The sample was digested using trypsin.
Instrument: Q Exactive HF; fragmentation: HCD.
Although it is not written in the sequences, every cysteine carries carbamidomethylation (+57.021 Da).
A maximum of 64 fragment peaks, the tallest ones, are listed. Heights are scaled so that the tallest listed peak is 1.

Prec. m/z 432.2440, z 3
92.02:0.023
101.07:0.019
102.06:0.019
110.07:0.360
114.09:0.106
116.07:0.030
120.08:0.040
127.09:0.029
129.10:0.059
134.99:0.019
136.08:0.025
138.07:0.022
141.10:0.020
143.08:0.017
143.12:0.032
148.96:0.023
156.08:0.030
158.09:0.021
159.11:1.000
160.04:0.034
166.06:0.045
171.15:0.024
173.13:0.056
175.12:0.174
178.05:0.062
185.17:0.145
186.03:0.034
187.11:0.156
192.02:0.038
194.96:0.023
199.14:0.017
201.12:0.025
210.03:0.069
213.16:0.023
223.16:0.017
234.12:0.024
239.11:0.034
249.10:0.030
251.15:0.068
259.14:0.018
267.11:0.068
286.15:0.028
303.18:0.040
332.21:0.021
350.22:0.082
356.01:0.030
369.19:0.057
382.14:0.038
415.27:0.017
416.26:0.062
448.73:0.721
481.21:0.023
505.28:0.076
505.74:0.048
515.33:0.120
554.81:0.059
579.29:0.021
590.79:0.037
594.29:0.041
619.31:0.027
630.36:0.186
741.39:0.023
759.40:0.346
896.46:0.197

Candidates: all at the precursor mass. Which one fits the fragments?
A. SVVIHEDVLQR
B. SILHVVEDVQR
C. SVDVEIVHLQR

Answer: A
Totals of matched b and y ions: 11 for A, 4 for B and 5 for C.

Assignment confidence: high
Marked peaks: 101.07 -> immonium Q, 102.06 -> immonium E, 110.07 -> immonium H, 158.09 -> y1-NH3, 159.11 -> a2, 171.15 -> VV-CO internal, 175.12 -> y1, 185.17 -> VI-CO internal, 187.11 -> b2, 199.14 -> VV internal, 213.16 -> VI internal, 223.16 -> IH-CO internal, 239.11 -> HE-CO internal, 249.10 -> HE-H2O internal, 251.15 -> IH internal, 267.11 -> HE internal, 286.15 -> y2-NH3, 303.18 -> y2, 350.22 -> VIH internal, 382.14 -> HED internal, 416.26 -> y3, 448.73 -> y7^2, 481.21 -> HEDV internal, 505.28 -> y8^2, 515.33 -> y4, 554.81 -> y9^2, 630.36 -> y5, 741.39 -> y6-H2O, 759.40 -> y6, 896.46 -> y7